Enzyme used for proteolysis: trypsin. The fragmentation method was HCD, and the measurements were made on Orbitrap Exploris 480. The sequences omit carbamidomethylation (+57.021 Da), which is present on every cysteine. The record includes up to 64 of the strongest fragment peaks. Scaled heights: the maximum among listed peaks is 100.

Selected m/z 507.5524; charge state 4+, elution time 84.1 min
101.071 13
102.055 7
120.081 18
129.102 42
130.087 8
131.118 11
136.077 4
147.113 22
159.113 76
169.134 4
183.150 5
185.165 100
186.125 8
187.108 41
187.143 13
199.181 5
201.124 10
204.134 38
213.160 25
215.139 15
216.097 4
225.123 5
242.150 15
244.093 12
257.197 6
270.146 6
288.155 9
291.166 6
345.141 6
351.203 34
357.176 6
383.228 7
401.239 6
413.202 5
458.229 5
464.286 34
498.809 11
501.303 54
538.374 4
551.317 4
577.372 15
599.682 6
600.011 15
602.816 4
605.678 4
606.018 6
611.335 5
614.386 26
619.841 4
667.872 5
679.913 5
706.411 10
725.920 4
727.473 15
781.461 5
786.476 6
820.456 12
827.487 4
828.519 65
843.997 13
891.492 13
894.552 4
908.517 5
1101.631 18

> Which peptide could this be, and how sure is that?
VIQDTIKKPLANEILFGK (prob. 0.99)

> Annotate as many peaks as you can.
147.11: y1
204.13: y2
351.20: y3
464.29: y4
577.37: y5
706.41: y6
820.46: y7
891.49: y8
1101.63: y10
551.32: y10++
786.48: y14++
844.00: y15++
605.68: y16+++
213.16: b2
725.92: b13++
129.10: y1-H2O
130.09: y1-NH3
186.13: y2-H2O
187.11: y2-NH3
185.17: a2
187.14: int TI-CO
215.14: int TI
216.10: int QD-CO
242.15: int IQ
244.09: int QD
257.20: int KK
345.14: int QDT
357.18: int IQD
101.07: imm Q
102.06: imm E
120.08: imm F
606.02: y16+++ M+1
Likely interfering peptide: SVTLIPLSGK, 2+, precursor 507.81. Ions: b3 288.16, y3 291.17, b4 401.24, y5 501.30, y6 614.39, y7 727.47, y8 828.52